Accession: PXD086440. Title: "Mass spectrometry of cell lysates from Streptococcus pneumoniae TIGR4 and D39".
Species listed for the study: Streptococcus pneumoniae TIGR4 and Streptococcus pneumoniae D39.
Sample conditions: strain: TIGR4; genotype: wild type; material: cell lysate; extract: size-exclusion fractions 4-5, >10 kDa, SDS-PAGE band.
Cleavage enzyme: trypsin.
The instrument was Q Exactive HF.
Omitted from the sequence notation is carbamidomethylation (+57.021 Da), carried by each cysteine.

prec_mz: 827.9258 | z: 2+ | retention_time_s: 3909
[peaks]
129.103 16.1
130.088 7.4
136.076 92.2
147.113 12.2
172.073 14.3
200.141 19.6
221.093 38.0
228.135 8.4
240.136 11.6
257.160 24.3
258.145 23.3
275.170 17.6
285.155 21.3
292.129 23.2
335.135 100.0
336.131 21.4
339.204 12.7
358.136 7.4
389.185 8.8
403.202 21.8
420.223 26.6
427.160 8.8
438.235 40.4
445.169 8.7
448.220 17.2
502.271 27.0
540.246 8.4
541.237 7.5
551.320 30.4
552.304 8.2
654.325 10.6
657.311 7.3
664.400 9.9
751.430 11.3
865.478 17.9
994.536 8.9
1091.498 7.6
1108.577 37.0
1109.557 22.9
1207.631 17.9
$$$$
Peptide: YGNLVNENSLLYQK (0.99)
Mods: none | Chemical formula: C74H115N19O24 | Calculated monoisotopic mass: 1653.8362 Da | Precursor error: +0.5 ppm | Source protein: Immunoglobulin A1 protease (iga, Q97QP7) | Species: Streptococcus pneumoniae | Observed mass: 1653.837 Da | Order taken from the database: Y1-G2
Ions assigned: {"335.135": "b3", "136.076": "imm Y", "438.235": "y3", "221.093": "b2", "1108.577": "y9", "551.320": "y4", "420.223": "y3-H2O", "257.160": "y2-H2O", "258.145": "y2-NH3", "292.129": "YQ internal", "285.155": "GNL internal", "200.141": "NL-CO internal", "1207.631": "y10", "865.478": "y7", "275.170": "y2", "448.220": "b4", "129.103": "y1-H2O", "172.073": "GN internal", "147.113": "y1", "751.430": "y6", "664.400": "y5", "994.536": "y8", "445.169": "NENS internal", "228.135": "NL internal", "130.088": "y1-NH3", "358.136": "NEN internal"}